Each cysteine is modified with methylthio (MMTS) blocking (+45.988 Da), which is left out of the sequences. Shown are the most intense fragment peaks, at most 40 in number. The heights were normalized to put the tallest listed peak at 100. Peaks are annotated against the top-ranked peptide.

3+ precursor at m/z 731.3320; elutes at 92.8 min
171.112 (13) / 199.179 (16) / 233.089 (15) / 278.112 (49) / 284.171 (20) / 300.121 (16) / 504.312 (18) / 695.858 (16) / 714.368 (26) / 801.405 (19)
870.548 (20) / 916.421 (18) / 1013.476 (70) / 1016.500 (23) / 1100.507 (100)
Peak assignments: 278.112 [b2]; 284.171 [y2]; 714.368 [y5]; 801.405 [y6]; 916.421 [y7]; 1013.476 [y8]; 1100.507 [y9]
Ranked matches:
- YNNSNQGNSISPDSPWFHK (0.90)
Elemental formula: C96H134N28O32
Theoretical neutral mass: 2190.9719 Da
Mass error: +1.0 ppm
Bonds covered: 7 of 18
Protein match: RNA-binding protein RMD9-like, mitochondrial (YBR238C, P38330)
Location: 124-142
Organism: Saccharomyces cerevisiae

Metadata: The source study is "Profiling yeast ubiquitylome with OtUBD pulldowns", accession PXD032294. The origin of the sample is Saccharomyces cerevisiae. Sample conditions: material: whole cell lysate, affinity pulldown eluate; medium: YPD; time: mid-exponential phase. Digestion was done with trypsin. Analysis was carried out on Q Exactive.